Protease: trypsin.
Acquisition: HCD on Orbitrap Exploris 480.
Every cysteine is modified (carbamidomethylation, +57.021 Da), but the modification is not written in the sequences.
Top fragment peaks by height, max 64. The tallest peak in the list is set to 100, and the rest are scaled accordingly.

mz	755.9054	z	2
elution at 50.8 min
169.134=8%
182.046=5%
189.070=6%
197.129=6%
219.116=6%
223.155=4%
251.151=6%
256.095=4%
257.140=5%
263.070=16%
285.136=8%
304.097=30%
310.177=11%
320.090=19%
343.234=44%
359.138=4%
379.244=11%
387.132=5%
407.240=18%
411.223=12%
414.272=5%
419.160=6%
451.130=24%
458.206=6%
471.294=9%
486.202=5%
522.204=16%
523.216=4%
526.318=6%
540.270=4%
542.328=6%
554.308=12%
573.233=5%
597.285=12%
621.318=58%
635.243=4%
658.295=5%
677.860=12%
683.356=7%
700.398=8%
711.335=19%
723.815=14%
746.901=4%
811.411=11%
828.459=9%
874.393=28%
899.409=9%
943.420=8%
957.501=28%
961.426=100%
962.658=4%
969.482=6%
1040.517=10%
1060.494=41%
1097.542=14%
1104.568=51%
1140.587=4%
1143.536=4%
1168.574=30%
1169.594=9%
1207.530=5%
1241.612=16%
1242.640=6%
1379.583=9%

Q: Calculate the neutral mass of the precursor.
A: The calculation (m/z − 1.00728) × 2 returns 1509.796 Da.

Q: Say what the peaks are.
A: PV-CO internal at 169.13, PV internal at 197.13, IH-CO internal at 223.16, IH internal at 251.15, HF-CO internal at 257.14, HF internal at 285.14, y3+ at 343.23, a4+ at 379.24, b4+ at 407.24, y4+ at 414.27, y5+ at 471.29, a5+ at 526.32, b11-H2O++ at 540.27, y6+ at 542.33, b5+ at 554.31, y12++ at 621.32, y13++ at 677.86, b6+ at 683.36, y8+ at 700.40, precursor-H2O++ at 746.90, b7+ at 811.41, y9+ at 828.46, y10+ at 957.50, b9+ at 969.48, b10+ at 1040.52, b11+ at 1097.54, y11+ at 1104.57, a12+ at 1140.59, b12+ at 1168.57

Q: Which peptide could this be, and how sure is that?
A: GVIHFEQSAAGAPVK, very strong, 99%
Likely also present: MGDM[Oxidation]VSYNGETYK, charge 2, m/z 755.81; its peaks: b2+ at 189.07, b3+ at 304.10, y2+ at 310.18, y3+ at 411.22, b4+ at 451.13, y5+ at 597.29, y6+ at 711.34, y7+ at 874.39, y8+ at 961.43, y9+ at 1060.49, y10+ at 1207.53, y12+ at 1379.58